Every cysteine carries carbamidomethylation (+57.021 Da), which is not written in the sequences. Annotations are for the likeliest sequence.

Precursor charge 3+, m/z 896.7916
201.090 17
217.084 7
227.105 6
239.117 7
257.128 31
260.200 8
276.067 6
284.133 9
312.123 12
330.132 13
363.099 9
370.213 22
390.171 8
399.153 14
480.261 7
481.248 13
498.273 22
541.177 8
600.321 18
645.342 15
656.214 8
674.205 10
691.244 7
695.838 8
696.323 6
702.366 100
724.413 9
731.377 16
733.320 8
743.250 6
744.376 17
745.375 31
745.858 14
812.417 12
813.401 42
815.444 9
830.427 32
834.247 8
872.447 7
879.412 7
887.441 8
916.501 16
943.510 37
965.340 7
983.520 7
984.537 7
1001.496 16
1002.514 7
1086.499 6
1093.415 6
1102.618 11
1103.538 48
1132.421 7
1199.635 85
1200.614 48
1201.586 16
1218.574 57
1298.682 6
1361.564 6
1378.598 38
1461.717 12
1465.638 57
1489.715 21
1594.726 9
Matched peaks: {"390.17": "int. PEY", "600.32": "y12++", "695.84": "b11++", "731.38": "y14++", "745.38": "b12++", "815.44": "y9", "872.45": "b7", "916.50": "y10", "1001.50": "b8", "1086.50": "b19-H2O++", "1199.64": "y12", "1298.68": "y13", "1489.72": "b12"}
Proposed sequence: REESLEKEPEYVPWTATSGPGGIR - 0.90
Chemical formula: C118H182N32O40
Precursor mass error: +12.6 ppm
Share of listed intensity explained: 22%
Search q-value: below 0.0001
Protein match: Nuclear pore complex protein Nup133 (NUP133, Q8WUM0)
Residues: 752-775
Species: Homo sapiens
Precursor neutral mass: 2687.353 Da
Residues the ladder does not order: R1-K7, P9-E10, P13-W14, A16-R24

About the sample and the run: The sample was prepared from Homo sapiens. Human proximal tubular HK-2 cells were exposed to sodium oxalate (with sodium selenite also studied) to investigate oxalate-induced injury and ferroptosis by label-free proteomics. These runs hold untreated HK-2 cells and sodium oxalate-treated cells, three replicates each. Experimental condition: strain: HK-2; material: cells; treatment: sodium oxalate. The sample was digested using trypsin. The instrument in this experiment was Q Exactive; ions were fragmented by HCD.